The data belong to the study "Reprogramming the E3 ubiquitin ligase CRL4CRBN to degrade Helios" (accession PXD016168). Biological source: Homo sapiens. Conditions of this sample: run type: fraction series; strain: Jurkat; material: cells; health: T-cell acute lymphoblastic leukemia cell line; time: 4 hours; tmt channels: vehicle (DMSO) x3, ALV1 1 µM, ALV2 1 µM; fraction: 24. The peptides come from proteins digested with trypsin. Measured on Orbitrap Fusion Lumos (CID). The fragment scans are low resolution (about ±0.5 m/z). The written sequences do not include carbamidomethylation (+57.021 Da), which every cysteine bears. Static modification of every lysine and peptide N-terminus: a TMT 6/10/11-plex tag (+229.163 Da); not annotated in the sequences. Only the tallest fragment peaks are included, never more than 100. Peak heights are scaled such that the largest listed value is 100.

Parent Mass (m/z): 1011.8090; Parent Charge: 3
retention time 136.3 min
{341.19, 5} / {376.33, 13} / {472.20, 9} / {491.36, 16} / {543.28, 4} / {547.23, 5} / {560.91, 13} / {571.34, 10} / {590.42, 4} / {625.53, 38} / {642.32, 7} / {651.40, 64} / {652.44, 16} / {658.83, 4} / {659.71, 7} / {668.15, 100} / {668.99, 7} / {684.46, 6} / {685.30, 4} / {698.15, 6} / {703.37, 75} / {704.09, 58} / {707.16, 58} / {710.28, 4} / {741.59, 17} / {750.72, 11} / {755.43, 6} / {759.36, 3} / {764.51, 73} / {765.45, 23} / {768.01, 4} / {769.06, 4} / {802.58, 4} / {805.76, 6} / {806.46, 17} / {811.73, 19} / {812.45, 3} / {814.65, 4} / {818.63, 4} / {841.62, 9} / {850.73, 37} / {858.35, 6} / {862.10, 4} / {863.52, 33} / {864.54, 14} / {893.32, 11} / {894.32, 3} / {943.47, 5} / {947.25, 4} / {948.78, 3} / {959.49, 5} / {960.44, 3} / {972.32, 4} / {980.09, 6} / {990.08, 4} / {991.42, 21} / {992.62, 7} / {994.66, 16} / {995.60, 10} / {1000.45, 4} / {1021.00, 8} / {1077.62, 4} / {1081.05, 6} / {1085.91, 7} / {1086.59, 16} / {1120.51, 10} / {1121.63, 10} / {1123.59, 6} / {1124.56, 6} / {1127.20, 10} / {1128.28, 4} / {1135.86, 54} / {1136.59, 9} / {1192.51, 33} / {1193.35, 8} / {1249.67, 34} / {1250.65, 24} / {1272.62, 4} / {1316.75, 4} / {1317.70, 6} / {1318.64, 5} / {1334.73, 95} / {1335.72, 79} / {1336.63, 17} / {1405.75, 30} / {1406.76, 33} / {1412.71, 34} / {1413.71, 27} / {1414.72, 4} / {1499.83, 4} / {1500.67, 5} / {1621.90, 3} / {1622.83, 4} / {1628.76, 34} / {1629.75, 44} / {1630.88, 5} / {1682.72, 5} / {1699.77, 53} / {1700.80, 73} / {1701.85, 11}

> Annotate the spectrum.
376.33 is y1 +K, 491.36 is y2 +D, 651.40 is y3 +C, 764.51 is y4 +I, 994.66 is y6 +MV, 1123.59 is y7 +E, 1334.73 is y9 +PN, 668.15 is y9^2, 1405.75 is y10 +A, 768.01 is y11^2 +E, 1621.90 is y12 +S, 811.73 is y12^2, 893.32 is y13^2 +Y, 590.42 is b3 +VCT, 991.42 is b6 +ICQ, 1120.51 is b7 +E, 560.91 is b7^2, 1249.67 is b8 +E, 625.53 is b8^2, 1412.71 is b9 +Y, 1499.83 is b10 +S, 750.72 is b10^2, 1628.76 is b11 +E, 1699.77 is b12 +A, 850.73 is b12^2, 1135.86 is b17^2, 1192.51 is b18^2 +I, 1316.75 is y9-H2O, 1317.70 is y9-NH3, 741.59 is b10-H2O^2, 841.62 is b12-H2O^2, 703.37 is y10^2 or b4, 863.52 is y5 or b5, 652.44 is y3 isotope, 765.45 is y4 isotope, 992.62 is b6 isotope, 995.60 is y6 isotope, 1250.65 is b8 isotope, 1318.64 is y9-NH3 isotope, 1335.72 is y9 isotope, 1406.76 is y10 isotope, 1413.71 is b9 isotope, 1622.83 is y12 isotope

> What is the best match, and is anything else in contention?
1. VCTICQEEYSEAPNEMVICDK | secure, 99%

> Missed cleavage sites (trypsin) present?
It has none.

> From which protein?
Metal-response element-binding transcription factor 2 (MTF2, Q9Y483), residues 104 to 124.